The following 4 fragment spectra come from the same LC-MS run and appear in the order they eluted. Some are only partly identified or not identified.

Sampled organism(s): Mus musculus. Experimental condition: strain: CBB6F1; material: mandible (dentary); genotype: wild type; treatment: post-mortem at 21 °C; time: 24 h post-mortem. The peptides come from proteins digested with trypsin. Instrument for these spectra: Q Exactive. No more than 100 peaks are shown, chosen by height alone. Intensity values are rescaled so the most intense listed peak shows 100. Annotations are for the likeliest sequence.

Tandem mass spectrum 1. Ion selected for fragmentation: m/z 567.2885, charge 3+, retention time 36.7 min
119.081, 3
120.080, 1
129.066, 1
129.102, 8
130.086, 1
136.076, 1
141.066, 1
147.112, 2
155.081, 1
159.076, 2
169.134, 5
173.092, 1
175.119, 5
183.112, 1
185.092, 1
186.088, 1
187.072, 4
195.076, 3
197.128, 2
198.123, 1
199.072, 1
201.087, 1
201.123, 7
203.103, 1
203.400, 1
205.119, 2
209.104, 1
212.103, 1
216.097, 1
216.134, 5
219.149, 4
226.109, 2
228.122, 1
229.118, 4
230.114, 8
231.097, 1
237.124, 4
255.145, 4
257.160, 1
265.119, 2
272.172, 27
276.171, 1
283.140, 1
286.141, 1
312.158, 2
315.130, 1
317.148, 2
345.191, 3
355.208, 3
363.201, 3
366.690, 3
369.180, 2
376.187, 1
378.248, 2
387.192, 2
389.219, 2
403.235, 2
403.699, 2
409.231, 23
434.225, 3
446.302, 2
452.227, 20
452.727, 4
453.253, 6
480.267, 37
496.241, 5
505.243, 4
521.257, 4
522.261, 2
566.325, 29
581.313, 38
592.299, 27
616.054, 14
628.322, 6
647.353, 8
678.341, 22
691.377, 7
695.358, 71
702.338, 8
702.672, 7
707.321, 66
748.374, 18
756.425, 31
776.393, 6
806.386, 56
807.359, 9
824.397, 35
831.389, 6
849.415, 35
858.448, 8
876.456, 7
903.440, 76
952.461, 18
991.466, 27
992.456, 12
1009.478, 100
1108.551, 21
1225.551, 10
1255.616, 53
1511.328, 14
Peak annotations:
y10	1009.48
y6	695.36
y7-18	806.39
y12	1255.62
y5	581.31
y4	480.27
y7	824.40
y2	272.17
y10-18	991.47
y3	409.23
y11	1108.55
y9	952.46
y10-17	992.46
b2	230.11
b9-18	858.45
b9	876.46
b6	691.38
int SK	216.13
y1	175.12
y10-18(2+)	496.24
y2-17	255.15
y10(2+)	505.24
int SKF	363.20
int SKF-18	345.19
b3	317.15
y3(2+)	205.12
y7-18(2+)	403.70
int GGA	186.09
imm(F)	120.08
int SK-18	198.12
int AH	209.10
int AEN	315.13
int AE	201.09
int QS	216.10
int KF	276.17
b2-18	212.10
int GA	129.07
int TA	173.09
int TA-18	155.08
Rank 1: TQSKFVGGAENTAHPR
Conf.: very strong

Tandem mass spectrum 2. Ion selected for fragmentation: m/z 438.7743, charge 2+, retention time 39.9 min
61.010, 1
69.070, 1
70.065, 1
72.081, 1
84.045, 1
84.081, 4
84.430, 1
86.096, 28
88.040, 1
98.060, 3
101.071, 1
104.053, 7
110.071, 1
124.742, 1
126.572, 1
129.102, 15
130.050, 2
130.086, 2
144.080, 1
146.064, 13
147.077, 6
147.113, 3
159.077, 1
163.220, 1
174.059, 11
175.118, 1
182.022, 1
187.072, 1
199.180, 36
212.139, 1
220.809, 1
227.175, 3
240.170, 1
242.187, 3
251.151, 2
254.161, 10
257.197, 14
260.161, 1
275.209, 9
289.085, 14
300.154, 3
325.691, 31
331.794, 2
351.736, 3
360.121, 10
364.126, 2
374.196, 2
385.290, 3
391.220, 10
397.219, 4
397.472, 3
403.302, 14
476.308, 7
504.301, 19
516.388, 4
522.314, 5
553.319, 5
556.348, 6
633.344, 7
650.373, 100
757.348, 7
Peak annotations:
y5	650.37
a2	199.18
y5(2+)	325.69
imm(L/I)	86.10
int IPRH	504.30
int PR	254.16
int PRH	391.22
y5-17	633.34
y1	147.08
y4	553.32
y3	397.22
b2	227.18
y1-17	130.05
int HL	251.15
y2	260.16
imm(Q-17)	84.05
imm(P)	70.07
imm(H)	110.07
imm(Q)	101.07
Rank 1: IIPRHLQ
Conf.: moderate
Next best: LLPRHLQ [very weak]
I/L variants: identical fragment masses.

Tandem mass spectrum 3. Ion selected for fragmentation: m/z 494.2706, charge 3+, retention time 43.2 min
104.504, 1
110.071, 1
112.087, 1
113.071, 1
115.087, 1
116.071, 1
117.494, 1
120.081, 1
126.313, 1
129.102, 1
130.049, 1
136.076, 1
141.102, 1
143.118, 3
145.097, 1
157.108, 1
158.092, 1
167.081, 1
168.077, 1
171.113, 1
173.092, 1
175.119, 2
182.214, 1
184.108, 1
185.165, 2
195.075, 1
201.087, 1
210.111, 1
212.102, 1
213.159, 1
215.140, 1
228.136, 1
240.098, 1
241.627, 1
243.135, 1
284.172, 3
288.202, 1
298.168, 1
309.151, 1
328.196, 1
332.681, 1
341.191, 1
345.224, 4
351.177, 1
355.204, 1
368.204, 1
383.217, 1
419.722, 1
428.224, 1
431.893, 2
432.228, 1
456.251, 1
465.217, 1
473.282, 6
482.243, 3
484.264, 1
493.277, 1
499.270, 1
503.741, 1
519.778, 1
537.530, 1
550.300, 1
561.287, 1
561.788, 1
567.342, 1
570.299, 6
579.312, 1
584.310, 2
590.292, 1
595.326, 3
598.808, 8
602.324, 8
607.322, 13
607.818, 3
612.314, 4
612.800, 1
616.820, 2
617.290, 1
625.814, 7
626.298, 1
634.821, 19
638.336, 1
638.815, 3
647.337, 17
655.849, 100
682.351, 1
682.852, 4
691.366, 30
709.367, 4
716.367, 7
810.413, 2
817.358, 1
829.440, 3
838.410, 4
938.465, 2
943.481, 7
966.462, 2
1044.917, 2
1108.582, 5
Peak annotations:
y11(2+)	655.85
y12(2+)	691.37
y11-17(2+)	647.34
y10(2+)	607.32
y10-17(2+)	598.81
y5	602.32
y6	716.37
y4	473.28
y3	345.22
y12-17(2+)	682.85
int PNRNL	595.33
a2	143.12
int PNRN	482.24
y1	175.12
y5-18	584.31
b2	171.11
y9(2+)	550.30
int PNR	368.20
y4-17	456.25
y2	288.20
y3-17	328.20
y1-17	158.09
b7(2+)	383.22
int PN	212.10
y1-18	157.11
int NL	228.14
int PN-28	184.11
imm(R-17)	112.09
Rank 1: VAPNRNLNEQGLR
Conf.: very strong

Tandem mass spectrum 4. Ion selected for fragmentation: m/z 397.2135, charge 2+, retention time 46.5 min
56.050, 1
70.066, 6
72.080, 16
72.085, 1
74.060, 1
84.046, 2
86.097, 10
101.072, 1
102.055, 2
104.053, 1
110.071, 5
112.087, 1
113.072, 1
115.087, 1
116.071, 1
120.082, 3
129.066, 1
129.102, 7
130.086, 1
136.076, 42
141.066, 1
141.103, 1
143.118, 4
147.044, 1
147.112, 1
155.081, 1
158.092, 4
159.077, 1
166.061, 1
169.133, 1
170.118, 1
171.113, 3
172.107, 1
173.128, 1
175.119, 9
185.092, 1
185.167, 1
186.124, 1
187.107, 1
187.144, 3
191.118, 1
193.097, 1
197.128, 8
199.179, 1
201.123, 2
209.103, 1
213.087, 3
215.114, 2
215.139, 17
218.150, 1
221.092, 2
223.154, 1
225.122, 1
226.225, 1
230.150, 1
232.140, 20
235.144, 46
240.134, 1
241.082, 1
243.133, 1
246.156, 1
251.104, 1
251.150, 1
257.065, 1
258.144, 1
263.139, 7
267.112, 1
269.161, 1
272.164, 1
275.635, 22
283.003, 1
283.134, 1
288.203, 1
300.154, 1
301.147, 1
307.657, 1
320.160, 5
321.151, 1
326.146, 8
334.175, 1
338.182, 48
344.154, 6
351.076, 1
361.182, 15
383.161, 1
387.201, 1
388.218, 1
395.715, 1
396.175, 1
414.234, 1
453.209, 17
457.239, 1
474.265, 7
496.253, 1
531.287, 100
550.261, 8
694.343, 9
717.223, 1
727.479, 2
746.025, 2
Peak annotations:
y5	531.29
a2	235.14
imm(Y)	136.08
y2	232.14
int IE-28	215.14
imm(V)	72.08
y3	361.18
imm(L/I)	86.10
y1	175.12
b2	263.14
y4	474.27
y3-17	344.15
b3	320.16
int GI-28	143.12
y1-17	158.09
int GI	171.11
y2-17	215.11
int YG	221.09
imm(E)	102.06
imm(E-18)	84.05
y4-17	457.24
int GIE	300.15
int IE	243.13
imm(R-17)	112.09
int IE-18	225.12
int YGI	334.18
int YG-28	193.10
Rank 1: VYGIEGR
Conf.: very strong